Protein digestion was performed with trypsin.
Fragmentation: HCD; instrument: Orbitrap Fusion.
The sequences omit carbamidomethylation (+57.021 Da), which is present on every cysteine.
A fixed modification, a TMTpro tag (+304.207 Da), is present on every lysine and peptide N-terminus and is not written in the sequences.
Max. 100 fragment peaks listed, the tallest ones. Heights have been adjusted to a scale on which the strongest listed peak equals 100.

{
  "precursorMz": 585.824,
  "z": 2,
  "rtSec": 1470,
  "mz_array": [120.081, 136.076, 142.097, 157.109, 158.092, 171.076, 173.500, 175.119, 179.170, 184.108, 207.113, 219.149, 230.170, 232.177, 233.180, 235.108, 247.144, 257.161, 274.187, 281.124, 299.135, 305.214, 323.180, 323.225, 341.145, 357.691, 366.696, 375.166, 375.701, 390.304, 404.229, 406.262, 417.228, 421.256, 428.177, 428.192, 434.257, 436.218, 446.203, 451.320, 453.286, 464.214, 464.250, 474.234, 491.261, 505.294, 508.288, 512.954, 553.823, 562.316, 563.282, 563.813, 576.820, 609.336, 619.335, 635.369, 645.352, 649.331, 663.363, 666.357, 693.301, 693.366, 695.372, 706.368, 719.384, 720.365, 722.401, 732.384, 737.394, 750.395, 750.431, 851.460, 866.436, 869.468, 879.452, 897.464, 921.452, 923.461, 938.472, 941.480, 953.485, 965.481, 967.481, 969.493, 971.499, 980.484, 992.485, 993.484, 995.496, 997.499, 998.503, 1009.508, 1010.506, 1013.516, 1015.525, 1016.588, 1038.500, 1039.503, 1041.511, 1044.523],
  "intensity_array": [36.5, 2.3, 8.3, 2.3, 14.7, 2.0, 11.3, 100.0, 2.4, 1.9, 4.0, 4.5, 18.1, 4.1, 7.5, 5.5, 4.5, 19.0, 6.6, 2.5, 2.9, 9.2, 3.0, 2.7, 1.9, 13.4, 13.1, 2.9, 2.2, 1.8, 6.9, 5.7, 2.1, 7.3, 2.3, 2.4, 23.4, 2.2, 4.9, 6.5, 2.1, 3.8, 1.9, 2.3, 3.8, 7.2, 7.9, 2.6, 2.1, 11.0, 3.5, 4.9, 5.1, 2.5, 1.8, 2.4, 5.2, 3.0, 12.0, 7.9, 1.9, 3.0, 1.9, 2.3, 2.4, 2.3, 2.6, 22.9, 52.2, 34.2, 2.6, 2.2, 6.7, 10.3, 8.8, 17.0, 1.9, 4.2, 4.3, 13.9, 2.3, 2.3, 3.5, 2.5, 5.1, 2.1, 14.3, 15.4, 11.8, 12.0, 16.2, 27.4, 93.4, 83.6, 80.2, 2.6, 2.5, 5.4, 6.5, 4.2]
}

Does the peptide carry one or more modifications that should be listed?
Negative.

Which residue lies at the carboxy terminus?
Arginine, written R.

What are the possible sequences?
  EAGTSFVR: 99%

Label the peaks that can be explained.
120.081 imm. F; 157.109 y1-H2O; 158.092 y1-NH3; 175.119 y1; 207.113 internal SF-CO; 219.149 internal FV-CO; 235.108 internal SF; 247.144 internal FV; 257.161 y2-NH3; 274.187 y2; 305.214 intact tag; 404.229 y3-NH3; 406.262 a1; 421.256 y3; 434.257 b1; 491.261 y4-NH3; 505.294 b2; 508.288 y4; 562.316 b3; 576.820 p-H2O 2+; 609.336 y5; 635.369 a4; 645.352 b4-H2O; 649.331 y6-NH3; 663.363 b4; 666.357 y6; 719.384 y7-H2O; 720.365 y7-NH3; 722.401 a5; 732.384 b5-H2O; 737.394 y7; 750.395 b5; 869.468 a6; 879.452 b6-H2O; 897.464 b6

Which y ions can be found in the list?
y1, y2, y3, y4, y5, y6 and y7.